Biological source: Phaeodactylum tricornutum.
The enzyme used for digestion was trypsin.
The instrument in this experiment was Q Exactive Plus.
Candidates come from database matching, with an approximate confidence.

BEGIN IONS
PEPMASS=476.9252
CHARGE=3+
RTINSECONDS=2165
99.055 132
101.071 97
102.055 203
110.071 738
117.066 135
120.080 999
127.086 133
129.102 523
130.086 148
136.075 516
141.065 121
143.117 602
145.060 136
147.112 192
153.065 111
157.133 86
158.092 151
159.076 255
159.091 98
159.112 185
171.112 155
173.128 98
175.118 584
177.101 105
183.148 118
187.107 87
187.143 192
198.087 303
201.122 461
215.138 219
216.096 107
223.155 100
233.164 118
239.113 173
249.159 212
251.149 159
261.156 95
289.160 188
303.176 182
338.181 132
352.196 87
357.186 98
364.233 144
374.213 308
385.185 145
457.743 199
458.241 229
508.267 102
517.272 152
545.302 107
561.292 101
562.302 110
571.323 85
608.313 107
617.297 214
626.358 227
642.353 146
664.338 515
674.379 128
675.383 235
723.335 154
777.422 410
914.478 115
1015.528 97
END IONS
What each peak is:
175.118 → y1
289.160 → y2
517.272 → y4
664.338 → y5
777.422 → y6
914.478 → y7
457.743 → y7(2+)
1015.528 → y8
508.267 → y8(2+)
145.060 → b2
216.096 → b3
158.092 → y1-NH3
198.087 → b3-H2O
374.213 → b8-H2O(2+)
117.066 → a2
338.181 → int VTH
352.196 → int THL
102.055 → E immonium
110.071 → H immonium
120.080 → F immonium
458.241 → y7(2+) iso1
Suggested sequence: GSAVVTHLFVENR - very high, 99%
Monoisotopic mass: 1427.7521 Da
Share of listed intensity explained: 43%
Bonds covered: 9 of 12
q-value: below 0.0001
Source protein: Tr-type G domain-containing protein (PTTT1_LOCUS16982, A0A8J9S732)
Position in protein: 501-513
Taxon: Phaeodactylum tricornutum
Neutral mass: 1427.754 Da